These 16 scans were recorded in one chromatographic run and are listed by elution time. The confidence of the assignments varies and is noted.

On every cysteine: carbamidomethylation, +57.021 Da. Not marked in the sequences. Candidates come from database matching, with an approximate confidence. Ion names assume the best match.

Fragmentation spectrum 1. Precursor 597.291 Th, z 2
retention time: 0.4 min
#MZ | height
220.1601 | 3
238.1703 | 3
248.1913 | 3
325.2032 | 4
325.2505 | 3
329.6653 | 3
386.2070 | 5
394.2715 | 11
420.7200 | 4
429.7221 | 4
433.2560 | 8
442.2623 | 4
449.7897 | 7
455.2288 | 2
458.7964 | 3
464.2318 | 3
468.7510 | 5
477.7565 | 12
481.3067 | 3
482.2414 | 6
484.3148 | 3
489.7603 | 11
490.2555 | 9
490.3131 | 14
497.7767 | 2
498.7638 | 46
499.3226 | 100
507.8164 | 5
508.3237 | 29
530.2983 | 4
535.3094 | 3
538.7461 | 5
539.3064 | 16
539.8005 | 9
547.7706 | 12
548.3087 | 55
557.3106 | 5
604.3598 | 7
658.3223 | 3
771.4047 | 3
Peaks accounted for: 238.1703: y2 +SK(+4.03), 325.2032: y3 +S, 325.2505: b2 +R(+6.02)R(+6.02), 220.1601: y2-H2O, 604.3598: y6-H3PO4, 394.2715: b3-H3PO4, 658.3223: b5-H3PO4, 329.6653: b5-H3PO4++, 771.4047: b6-H3PO4, 386.2070: b6-H3PO4++, 429.7221: b7-H3PO4++, 548.3087: precursor-H3PO4++
Leading candidate: R(+6.02)R(+6.02)S(+79.97)PS(+79.97)LSSK(+4.03) (probable)

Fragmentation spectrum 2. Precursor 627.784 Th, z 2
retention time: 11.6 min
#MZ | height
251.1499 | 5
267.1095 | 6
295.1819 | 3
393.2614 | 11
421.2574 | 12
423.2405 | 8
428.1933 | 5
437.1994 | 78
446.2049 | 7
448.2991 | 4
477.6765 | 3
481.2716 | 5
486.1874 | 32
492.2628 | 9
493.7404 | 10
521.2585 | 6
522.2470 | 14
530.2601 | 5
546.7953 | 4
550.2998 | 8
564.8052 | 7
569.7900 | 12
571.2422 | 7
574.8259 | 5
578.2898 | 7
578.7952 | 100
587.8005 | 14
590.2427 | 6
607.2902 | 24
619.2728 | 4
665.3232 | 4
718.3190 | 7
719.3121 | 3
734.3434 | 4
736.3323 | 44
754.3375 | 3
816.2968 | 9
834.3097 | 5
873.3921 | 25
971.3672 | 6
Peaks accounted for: 295.1819: y2 +NR(+6.02), 423.2405: y3 +Q, 590.2427: y4 +S(+79.97), 834.3097: y6 +ED, 971.3672: y7 +H, 486.1874: y7++, 571.2422: y9++ +GI, 421.2574: b4, 550.2998: b5 +E, 665.3232: b6 +D, 492.2628: y4-H3PO4, 607.2902: y5-H3PO4, 736.3323: y6-H3PO4, 816.2968: y6-H2O, 873.3921: y7-H3PO4, 437.1994: y7-H3PO4++, 477.6765: y7-NH3++, 493.7404: y8-H3PO4++, 522.2470: y9-H3PO4++, 734.3434: b7-H3PO4, 393.2614: a4, 578.7952: precursor-H3PO4++, 619.2728: precursor-NH3++, 251.1499: internal IH, 267.1095: internal HE
Leading candidate: LGIHEDS(+79.97)QNR(+6.02) (confident)

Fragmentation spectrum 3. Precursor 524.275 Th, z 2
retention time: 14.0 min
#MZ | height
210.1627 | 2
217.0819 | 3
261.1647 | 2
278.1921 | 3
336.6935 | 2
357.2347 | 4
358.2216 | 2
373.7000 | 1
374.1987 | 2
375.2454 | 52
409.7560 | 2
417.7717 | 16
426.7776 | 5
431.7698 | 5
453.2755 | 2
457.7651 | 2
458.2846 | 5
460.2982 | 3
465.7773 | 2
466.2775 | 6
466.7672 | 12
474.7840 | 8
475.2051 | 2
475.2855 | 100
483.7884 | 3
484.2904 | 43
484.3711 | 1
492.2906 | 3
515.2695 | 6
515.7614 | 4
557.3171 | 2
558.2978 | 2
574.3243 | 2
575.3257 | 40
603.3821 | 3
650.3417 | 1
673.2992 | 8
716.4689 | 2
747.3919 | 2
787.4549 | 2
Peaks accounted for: 278.1921: y2 +PR(+6.02), 375.2454: y3 +P, 466.7672: y7++, 217.0819: b2 +DT, 492.2906: b4 +LR(+6.02), 673.2992: b5 +T(+79.97), 261.1647: y2-NH3, 357.2347: y3-H2O, 358.2216: y3-NH3, 458.2846: y4-H3PO4, 417.7717: y7-H3PO4++, 575.3257: b5-H3PO4, 336.6935: b6-H3PO4++, 475.2855: precursor-H3PO4++, 515.2695: precursor-H2O++, 515.7614: precursor-NH3++
Leading candidate: DTLR(+6.02)T(+79.97)PPR(+6.02) (confident)

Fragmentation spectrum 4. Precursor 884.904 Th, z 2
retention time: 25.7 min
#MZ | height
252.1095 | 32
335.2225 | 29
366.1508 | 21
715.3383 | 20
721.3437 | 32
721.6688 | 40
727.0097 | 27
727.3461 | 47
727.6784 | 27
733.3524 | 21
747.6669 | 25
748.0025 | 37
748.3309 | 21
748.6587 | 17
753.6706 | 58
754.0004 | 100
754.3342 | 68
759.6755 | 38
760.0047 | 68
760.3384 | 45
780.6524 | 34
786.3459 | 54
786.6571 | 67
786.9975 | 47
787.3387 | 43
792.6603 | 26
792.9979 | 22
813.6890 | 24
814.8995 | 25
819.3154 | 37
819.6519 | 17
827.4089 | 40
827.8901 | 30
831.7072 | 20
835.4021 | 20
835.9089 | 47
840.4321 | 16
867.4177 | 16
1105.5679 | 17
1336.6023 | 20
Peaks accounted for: 335.2225: y3 +PSK(+4.03), 827.8901: y14++, 252.1095: b3 +GGH, 366.1508: b4 +N, 1105.5679: y10-H2O, 1336.6023: b13-H3PO4, 835.9089: precursor-H3PO4++
Leading candidate: GGHNT(+79.97)VNQCLTATPSK(+4.03) (unlikely); or GGHNTVNQCLTAT(+79.97)PSK(+4.03) (unlikely); or GGHNTVNQCLT(+79.97)ATPSK(+4.03) (unlikely)
The fragments leave the site open.

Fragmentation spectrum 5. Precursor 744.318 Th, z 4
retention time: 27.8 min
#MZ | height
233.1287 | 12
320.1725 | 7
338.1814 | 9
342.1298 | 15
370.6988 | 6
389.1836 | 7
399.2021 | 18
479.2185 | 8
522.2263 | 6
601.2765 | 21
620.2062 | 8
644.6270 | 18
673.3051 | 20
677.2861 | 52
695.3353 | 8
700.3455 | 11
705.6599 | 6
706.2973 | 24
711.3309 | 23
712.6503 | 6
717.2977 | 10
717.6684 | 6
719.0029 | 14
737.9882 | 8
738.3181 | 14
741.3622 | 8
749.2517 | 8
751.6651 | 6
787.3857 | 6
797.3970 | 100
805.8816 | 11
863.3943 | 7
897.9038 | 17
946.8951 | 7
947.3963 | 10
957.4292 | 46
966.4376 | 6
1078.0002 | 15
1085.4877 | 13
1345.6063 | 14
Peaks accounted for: nothing assigned
Leading candidate: none found

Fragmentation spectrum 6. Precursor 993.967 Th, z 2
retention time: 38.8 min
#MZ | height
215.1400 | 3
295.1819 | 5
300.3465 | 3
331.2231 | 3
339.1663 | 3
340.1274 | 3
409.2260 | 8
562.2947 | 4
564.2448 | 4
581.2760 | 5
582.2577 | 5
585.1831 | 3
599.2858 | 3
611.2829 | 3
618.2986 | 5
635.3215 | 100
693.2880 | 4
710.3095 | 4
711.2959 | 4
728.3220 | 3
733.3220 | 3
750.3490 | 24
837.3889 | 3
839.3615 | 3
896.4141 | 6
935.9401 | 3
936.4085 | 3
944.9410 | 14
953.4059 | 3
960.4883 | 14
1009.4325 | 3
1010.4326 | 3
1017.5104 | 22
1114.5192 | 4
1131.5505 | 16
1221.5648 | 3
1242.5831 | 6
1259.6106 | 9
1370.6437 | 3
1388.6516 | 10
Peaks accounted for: 295.1819: y2 +NR(+6.02), 409.2260: y3 +N, 635.3215: y5 +PE, 750.3490: y6 +D, 960.4883: y8 +PI, 1017.5104: y9 +G, 1131.5505: y10 +N, 1259.6106: y11 +Q, 1388.6516: y12 +E, 599.2858: b5, 728.3220: b6 +E, 618.2986: y5-NH3, 733.3220: y6-NH3, 1114.5192: y10-NH3, 1242.5831: y11-NH3, 1370.6437: y12-H2O, 339.1663: b3-H2O, 582.2577: b5-NH3, 710.3095: b6-H2O, 711.2959: b6-NH3, 839.3615: b7-NH3, 953.4059: b8-NH3, 1009.4325: b9-H2O, 215.1400: a2, 1010.4326: b9-H2O isotope
Leading candidate: ELNNQEQNGPIDPENNR(+6.02) (confident)

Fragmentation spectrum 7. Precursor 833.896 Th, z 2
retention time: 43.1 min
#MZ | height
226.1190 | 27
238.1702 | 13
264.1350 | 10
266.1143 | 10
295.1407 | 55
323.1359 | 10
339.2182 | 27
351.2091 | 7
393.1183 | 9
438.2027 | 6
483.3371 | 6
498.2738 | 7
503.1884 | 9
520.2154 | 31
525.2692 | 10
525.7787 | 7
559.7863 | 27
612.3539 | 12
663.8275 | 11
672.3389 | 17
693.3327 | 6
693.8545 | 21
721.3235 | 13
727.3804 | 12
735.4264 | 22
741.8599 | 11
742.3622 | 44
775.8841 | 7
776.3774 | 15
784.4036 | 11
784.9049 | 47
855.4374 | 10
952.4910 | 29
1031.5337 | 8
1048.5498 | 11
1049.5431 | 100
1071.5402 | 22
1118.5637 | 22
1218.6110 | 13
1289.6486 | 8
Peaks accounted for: 483.3371: y4, 1071.5402: y9, 1218.6110: y10 +F, 1289.6486: y11 +A, 693.8545: y12++ +P, 498.2738: b5-H3PO4, 784.9049: precursor-H3PO4++
Leading candidate: LS(+79.97)PAFSQEEDK(+4.03)AEK(+4.03) (probable)

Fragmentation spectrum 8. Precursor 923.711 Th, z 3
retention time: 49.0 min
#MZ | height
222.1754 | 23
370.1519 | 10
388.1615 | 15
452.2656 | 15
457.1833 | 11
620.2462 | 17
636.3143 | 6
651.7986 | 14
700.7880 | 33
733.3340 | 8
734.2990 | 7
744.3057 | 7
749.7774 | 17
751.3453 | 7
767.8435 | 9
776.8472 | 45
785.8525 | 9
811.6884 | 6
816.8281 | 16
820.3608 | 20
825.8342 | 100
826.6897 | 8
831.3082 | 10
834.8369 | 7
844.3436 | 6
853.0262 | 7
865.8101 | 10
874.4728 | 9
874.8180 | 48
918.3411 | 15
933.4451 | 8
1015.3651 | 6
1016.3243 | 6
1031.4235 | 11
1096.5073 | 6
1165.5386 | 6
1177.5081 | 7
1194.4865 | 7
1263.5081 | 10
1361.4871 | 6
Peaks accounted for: nothing assigned
Leading candidate: no reliable match

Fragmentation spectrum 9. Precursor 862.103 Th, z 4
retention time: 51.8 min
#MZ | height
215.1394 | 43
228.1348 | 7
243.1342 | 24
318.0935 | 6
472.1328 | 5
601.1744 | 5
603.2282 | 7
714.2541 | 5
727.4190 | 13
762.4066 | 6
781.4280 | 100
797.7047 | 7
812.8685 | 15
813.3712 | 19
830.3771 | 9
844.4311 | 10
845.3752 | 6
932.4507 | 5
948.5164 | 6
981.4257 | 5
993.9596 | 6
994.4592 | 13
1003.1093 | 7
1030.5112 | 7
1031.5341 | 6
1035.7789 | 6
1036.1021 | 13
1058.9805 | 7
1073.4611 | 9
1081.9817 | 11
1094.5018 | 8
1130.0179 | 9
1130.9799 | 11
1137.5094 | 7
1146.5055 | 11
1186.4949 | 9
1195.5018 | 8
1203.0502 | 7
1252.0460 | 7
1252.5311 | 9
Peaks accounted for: 762.4066: y7, 948.5164: y9 +SV, 981.4257: y17++, 243.1342: b2 +LE, 844.4311: y8-NH3, 932.4507: y17-H3PO4++, 1073.4611: y19-H3PO4++, 1130.9799: y20-H3PO4++, 1195.5018: y21-H3PO4++, 1252.0460: y22-H3PO4++, 714.2541: b7-H2O, 215.1394: a2, 318.0935: internal DSD
Leading candidate: LEGDSDDLLEDS(+79.97)DSEEHS(+79.97)R(+6.02)SDSVTGHTSQK(+4.03) (unlikely); or LEGDSDDLLEDS(+79.97)DSEEHSR(+6.02)S(+79.97)DSVTGHTSQK(+4.03) (unlikely); or LEGDSDDLLEDS(+79.97)DS(+79.97)EEHSR(+6.02)SDSVTGHTSQK(+4.03) (unlikely); or LEGDSDDLLEDS(+79.97)DSEEHSR(+6.02)SDS(+79.97)VTGHTSQK(+4.03) (unlikely)
The fragments leave the site open.

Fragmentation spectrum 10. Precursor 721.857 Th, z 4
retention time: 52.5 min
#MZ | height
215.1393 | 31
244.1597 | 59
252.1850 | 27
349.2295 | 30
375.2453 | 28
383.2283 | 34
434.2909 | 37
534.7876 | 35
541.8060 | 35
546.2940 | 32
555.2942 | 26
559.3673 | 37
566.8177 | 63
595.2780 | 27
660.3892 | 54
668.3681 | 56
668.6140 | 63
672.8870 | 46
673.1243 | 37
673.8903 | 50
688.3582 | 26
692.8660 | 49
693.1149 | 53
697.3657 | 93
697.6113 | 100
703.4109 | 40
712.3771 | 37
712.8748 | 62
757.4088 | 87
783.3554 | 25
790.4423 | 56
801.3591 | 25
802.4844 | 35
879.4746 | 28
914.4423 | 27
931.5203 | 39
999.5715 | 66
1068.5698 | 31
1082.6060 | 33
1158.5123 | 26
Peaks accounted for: 252.1850: y2 +TK(+4.03), 703.4109: y7, 802.4844: y8 +V, 931.5203: y9 +E, 1068.5698: y10 +H, 534.7876: y10++, 790.4423: y15++, 349.2295: b3 +SVR(+6.02), 559.3673: b5 +PI, 383.2283: b7-H3PO4++, 697.3657: precursor-H3PO4++++, 697.6113: precursor-H3PO4++++ isotope
Leading candidate: SVR(+6.02)PIHS(+79.97)STSS(+79.97)PTISIHEVGHTGVTK(+4.03) (possible); or SVR(+6.02)PIHS(+79.97)S(+79.97)TSSPTISIHEVGHTGVTK(+4.03) (unlikely); or SVR(+6.02)PIHSS(+79.97)TSS(+79.97)PTISIHEVGHTGVTK(+4.03) (unlikely); or SVR(+6.02)PIHS(+79.97)STS(+79.97)SPTISIHEVGHTGVTK(+4.03) (unlikely)
The fragments leave the site open.

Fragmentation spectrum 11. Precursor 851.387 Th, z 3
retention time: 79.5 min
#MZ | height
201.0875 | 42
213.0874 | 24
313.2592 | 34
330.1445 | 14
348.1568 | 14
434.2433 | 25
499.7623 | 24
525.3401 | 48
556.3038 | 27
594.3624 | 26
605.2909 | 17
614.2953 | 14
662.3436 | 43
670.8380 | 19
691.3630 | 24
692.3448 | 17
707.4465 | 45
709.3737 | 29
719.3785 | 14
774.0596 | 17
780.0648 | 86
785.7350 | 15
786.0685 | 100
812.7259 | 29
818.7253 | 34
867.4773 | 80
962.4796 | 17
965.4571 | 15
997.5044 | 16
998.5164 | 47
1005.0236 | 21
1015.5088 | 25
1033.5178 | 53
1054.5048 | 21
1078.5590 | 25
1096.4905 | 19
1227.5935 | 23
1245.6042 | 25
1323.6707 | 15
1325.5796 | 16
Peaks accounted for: 313.2592: y2 +R(+6.02)K(+4.03), 525.3401: y4 +PD, 692.3448: y5 +S(+79.97), 965.4571: y7 +CL, 1096.4905: y8 +M, 605.2909: y9++ +L, 201.0875: b2 +EA, 348.1568: b3 +F, 709.3737: b6 +AQR(+6.02), 594.3624: y5-H3PO4, 707.4465: y6-H3PO4, 867.4773: y7-H3PO4, 434.2433: y7-H3PO4++, 998.5164: y8-H3PO4, 499.7623: y8-H3PO4++, 556.3038: y9-H3PO4++, 1323.6707: y11-H3PO4, 662.3436: y11-H3PO4++, 330.1445: b3-H2O, 691.3630: b6-H2O, 962.4796: b9-H3PO4, 1033.5178: b10-H3PO4, 1245.6042: b12-H3PO4, 1325.5796: b12-H2O, 818.7253: precursor-H3PO4+++, 213.0874: internal PD
Leading candidate: EAFAQR(+6.02)PSS(+79.97)APDLMCLS(+79.97)PDR(+6.02)K(+4.03) (possible); or EAFAQR(+6.02)PS(+79.97)SAPDLMCLS(+79.97)PDR(+6.02)K(+4.03) (possible)
The fragments leave the site open.

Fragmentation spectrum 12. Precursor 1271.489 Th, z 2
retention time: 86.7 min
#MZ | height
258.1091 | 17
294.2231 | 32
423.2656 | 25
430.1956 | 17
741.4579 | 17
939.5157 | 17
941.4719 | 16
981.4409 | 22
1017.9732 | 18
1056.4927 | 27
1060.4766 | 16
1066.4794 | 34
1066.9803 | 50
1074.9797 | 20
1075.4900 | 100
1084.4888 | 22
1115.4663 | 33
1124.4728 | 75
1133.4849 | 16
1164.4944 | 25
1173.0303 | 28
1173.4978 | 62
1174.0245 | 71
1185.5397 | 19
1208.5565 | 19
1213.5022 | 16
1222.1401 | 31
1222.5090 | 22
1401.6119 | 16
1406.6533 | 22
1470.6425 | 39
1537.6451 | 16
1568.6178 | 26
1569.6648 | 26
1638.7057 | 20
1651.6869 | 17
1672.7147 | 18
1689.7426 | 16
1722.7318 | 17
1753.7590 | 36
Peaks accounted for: 294.2231: y2 +IR(+6.02), 423.2656: y3 +E, 941.4719: y7, 1056.4927: y8 +D, 1185.5397: y9 +E, 1401.6119: y11 +ES, 1568.6178: y12 +S(+79.97), 430.1956: b5, 1470.6425: y12-H3PO4, 258.1091: internal AGE
Leading candidate: TAAGEYDS(+79.97)VS(+79.97)ESEDEEM(+15.99)LEIR(+6.02) (unlikely); or TAAGEY(+79.97)DSVS(+79.97)ESEDEEM(+15.99)LEIR(+6.02) (unlikely); or TAAGEYDS(+79.97)VSES(+79.97)EDEEM(+15.99)LEIR(+6.02) (unlikely); or T(+79.97)AAGEYDSVS(+79.97)ESEDEEM(+15.99)LEIR(+6.02) (unlikely)
The fragments leave the site open.

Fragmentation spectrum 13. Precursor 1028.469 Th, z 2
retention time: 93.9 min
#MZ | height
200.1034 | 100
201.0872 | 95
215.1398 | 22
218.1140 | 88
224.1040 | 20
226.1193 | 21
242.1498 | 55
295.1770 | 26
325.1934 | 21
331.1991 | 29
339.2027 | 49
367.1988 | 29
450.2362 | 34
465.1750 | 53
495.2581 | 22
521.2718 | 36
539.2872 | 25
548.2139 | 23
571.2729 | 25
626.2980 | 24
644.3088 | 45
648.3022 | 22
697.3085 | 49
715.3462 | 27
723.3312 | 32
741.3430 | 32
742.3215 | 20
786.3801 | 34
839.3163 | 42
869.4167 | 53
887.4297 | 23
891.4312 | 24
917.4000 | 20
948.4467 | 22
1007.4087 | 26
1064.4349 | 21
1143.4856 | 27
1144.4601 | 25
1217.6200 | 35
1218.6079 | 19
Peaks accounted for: 218.1140: y2 +QA, 331.1991: y3 +L, 1217.6200: y13, 465.1750: b4, 839.3163: b8, 1007.4087: b10 +PA, 1064.4349: b11 +G, 200.1034: y2-H2O, 201.0872: y2-NH3, 367.1988: b4-H3PO4, 548.2139: b5-H2O, 539.2872: b6-H3PO4, 741.3430: b8-H3PO4, 1143.4856: b12-H2O, 226.1193: internal PAG, 571.2729: internal PVTASD
Leading candidate: TS(+79.97)PVTASDPAGPSYAAATLQA (probable)

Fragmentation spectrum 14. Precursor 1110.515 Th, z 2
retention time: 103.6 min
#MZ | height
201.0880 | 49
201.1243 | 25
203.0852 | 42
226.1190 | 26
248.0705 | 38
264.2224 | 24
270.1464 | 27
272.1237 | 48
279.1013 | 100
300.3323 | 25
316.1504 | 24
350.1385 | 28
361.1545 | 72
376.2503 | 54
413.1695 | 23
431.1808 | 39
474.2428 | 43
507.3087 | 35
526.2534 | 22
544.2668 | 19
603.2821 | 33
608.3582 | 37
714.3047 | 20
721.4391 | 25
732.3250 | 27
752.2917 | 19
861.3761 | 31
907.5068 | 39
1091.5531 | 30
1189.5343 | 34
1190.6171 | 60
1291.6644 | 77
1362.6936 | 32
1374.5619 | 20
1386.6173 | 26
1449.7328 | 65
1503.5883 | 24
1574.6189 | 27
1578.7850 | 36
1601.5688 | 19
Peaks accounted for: 264.2224: y2 +LK(+4.03), 507.3087: y5 +GAD, 608.3582: y6 +T, 721.4391: y7 +L, 907.5068: y9 +GE, 1189.5343: y11 +S(+79.97)D, 201.1243: b2 +SL, 316.1504: b3 +D, 431.1808: b4 +D, 544.2668: b5 +L, 1091.5531: y11-H3PO4, 1190.6171: y12-H3PO4, 1291.6644: y13-H3PO4, 1362.6936: y14-H3PO4, 1449.7328: y15-H3PO4, 1578.7850: y16-H3PO4, 413.1695: b4-H2O, 526.2534: b5-H2O
Leading candidate: SLDDLESATVS(+79.97)DGELTGADLK(+4.03) (confident)

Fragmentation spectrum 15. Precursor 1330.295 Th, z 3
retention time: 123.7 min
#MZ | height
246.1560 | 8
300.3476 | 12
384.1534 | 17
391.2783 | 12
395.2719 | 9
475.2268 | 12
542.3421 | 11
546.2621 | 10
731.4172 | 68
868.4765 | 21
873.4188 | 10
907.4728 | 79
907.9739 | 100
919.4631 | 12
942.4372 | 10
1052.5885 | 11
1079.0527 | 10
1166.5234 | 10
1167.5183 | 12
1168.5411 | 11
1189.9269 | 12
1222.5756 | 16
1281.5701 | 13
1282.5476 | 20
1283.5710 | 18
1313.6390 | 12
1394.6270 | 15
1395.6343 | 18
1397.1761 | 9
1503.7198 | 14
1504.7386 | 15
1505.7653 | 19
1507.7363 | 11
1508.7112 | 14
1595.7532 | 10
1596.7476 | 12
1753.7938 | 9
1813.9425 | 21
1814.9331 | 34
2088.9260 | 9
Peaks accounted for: 391.2783: y3 +PLR(+6.02), 731.4172: y7, 868.4765: y8 +H, 1813.9425: y17, 907.4728: y17++, 384.1534: internal PNGD, 907.9739: y17++ isotope, 1814.9331: y17 isotope
Leading candidate: LLPNGDYLNVS(+79.97)PSDAVTTGT(+79.97)PPDFFSAALHPGGEPLR(+6.02) (unlikely); or LLPNGDYLNVS(+79.97)PS(+79.97)DAVTTGTPPDFFSAALHPGGEPLR(+6.02) (unlikely); or LLPNGDYLNVS(+79.97)PSDAVT(+79.97)TGTPPDFFSAALHPGGEPLR(+6.02) (unlikely); or LLPNGDYLNVS(+79.97)PSDAVTT(+79.97)GTPPDFFSAALHPGGEPLR(+6.02) (unlikely)
The fragments leave the site open.

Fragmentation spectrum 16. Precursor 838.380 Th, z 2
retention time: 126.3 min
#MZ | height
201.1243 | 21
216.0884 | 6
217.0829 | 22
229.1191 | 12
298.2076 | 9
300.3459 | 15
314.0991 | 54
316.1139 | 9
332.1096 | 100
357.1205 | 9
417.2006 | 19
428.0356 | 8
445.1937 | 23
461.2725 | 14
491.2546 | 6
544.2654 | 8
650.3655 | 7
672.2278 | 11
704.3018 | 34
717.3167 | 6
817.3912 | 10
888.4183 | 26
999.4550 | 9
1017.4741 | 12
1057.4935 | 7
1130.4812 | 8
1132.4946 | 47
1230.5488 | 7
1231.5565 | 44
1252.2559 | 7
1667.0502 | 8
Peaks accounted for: 298.2076: y2 +FK(+4.03), 461.2725: y3 +Y, 704.3018: y4 +Y(+79.97), 817.3912: y5 +I, 888.4183: y6 +A, 1017.4741: y7 +E, 1132.4946: y8 +D, 1231.5565: y9 +V, 217.0829: b2 +DT, 332.1096: b3 +D, 445.1937: b4 +I, 544.2654: b5 +V, 999.4550: y7-H2O, 314.0991: b3-H2O, 417.2006: a4, 201.1243: internal DI-CO, 229.1191: internal DI, 316.1139: internal DEA, 357.1205: internal IY(+79.97)
Leading candidate: DTDIVDEAIY(+79.97)YFK(+4.03) (probable)

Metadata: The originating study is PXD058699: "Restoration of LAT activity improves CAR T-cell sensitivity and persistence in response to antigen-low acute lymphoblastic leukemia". Sampled organism(s): Homo sapiens. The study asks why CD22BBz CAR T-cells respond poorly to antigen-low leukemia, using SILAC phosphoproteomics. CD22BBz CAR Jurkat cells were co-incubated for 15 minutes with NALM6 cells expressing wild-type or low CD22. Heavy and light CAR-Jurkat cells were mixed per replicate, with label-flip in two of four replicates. Peptides were generated by digestion with trypsin. Instrument and fragmentation method: Q Exactive HF-X, HCD.